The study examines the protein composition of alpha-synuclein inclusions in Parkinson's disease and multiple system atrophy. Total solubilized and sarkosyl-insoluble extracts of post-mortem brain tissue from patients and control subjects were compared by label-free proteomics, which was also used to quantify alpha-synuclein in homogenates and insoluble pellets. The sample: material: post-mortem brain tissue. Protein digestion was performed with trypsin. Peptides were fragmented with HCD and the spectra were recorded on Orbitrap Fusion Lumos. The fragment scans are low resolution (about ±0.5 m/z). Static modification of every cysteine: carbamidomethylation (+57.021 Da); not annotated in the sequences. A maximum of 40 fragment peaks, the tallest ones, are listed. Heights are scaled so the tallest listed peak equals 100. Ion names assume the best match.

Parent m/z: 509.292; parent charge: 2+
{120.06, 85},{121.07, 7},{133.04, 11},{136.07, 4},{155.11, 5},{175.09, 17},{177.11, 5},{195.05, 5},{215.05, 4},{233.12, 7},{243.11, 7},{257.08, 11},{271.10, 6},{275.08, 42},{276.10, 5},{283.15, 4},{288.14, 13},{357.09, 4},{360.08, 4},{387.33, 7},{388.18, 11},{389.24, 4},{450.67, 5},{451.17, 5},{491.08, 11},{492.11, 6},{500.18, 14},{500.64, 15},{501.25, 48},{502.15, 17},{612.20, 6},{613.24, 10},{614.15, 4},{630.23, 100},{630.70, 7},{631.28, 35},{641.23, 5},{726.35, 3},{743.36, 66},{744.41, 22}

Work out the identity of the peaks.
630.23: y5 or b5, 743.36: y6, 501.25: y4, 275.08: b2, 744.41: y6 13C, 502.15: y4 13C, 388.18: y3 or b3, 257.08: b2-H2O, 613.24: b5-NH3 or y5-NH3, 243.11: y2-NH3, 360.08: a3, 726.35: y6-NH3

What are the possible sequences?
1. NCLELKIK	strong

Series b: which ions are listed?
b2.

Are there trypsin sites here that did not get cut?
It contains 1, located after K6.

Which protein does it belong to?
Ankyrin repeat domain-containing protein 12 (ANKRD12, Q6UB98), residues 1114 to 1121.

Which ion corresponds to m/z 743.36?
The m/z 743.36 peak is y6, meaning the last 6 residues (LELKIK), charge 1+.